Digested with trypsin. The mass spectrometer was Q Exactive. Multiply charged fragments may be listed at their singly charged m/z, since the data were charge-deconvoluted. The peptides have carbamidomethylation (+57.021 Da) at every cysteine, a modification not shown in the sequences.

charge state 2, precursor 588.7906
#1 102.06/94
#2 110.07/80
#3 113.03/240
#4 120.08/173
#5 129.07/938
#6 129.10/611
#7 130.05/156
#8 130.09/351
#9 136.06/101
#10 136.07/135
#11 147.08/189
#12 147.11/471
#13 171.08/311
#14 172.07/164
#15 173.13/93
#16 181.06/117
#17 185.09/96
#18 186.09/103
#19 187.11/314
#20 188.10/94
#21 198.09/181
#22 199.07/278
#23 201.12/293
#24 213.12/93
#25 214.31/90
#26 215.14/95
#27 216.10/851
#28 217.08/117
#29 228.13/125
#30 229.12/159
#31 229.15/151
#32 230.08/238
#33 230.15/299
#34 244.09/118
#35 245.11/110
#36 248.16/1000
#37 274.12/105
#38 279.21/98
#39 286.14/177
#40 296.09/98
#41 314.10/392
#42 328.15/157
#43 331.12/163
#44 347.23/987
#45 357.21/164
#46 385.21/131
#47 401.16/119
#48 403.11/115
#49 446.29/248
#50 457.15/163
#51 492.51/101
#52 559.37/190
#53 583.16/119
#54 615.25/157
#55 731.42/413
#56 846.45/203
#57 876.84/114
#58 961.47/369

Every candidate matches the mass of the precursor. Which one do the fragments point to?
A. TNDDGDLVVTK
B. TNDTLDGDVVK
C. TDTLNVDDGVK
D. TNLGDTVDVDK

The peptide is TNDDGDLVVTK (A). Matches among the b and y ions: 10 for A, 5 for B, 2 for C and 3 for D.

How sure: 0.99
Labelled peaks:
* 129.10 = y1-H2O
* 130.09 = y1-NH3
* 147.11 = y1
* 173.13 = int. VT-CO
* 188.10 = a2
* 198.09 = b2-H2O
* 199.07 = b2-NH3
* 201.12 = int. VT
* 216.10 = b2
* 229.12 = int. DL
* 230.08 = int. ND
* 230.15 = y2-H2O
* 248.16 = y2
* 286.14 = int. GDL
* 314.10 = b3-NH3
* 331.12 = b3
* 347.23 = y3
* 357.21 = y7-H2O++
* 385.21 = int. GDLV
* 401.16 = int. DGDL
* 403.11 = int. DDGD
* 446.29 = y4
* 559.37 = y5
* 731.42 = y7
* 846.45 = y8
* 961.47 = y9